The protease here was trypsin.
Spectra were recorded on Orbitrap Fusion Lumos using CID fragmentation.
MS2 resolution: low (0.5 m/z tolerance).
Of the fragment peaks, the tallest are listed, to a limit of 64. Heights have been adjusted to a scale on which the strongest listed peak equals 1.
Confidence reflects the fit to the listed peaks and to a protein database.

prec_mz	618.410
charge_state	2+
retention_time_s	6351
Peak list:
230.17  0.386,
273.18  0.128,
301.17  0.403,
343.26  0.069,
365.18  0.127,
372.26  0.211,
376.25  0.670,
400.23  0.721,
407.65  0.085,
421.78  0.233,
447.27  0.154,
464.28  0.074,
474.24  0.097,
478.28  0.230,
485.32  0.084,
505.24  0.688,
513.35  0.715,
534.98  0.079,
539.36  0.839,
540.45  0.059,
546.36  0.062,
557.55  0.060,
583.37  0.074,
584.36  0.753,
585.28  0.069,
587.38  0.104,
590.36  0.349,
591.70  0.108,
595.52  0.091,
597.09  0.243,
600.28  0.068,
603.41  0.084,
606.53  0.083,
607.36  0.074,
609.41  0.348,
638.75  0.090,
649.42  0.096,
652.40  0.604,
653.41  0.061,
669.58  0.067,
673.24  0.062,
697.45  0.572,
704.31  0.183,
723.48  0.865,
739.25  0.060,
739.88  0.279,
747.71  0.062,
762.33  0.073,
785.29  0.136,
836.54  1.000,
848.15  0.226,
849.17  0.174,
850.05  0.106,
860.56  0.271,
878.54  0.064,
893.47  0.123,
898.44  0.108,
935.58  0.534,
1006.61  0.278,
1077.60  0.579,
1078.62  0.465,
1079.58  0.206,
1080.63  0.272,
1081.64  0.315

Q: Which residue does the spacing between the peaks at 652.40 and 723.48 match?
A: It works out to 71.08, which fits alanine (A) (residue mass 71.04).

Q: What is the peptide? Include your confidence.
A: {"(+229.16)-AVLALYK(+229.16)": "99%"}

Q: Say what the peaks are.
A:
273.18 → a1
301.17 → b1
372.26 → a2
376.25 → y1
400.23 → b2
485.32 → a3
513.35 → b3
539.36 → y2
540.45 → y2 13C
584.36 → b4
585.28 → b4 13C
609.41 → precursor-H2O 2+
652.40 → y3
653.41 → y3 13C
697.45 → b5
723.48 → y4
836.54 → y5
860.56 → b6
935.58 → y6

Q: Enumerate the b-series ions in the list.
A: b1, b2, b3, b4, b5 and b6.

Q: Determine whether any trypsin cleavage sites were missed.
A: There are none.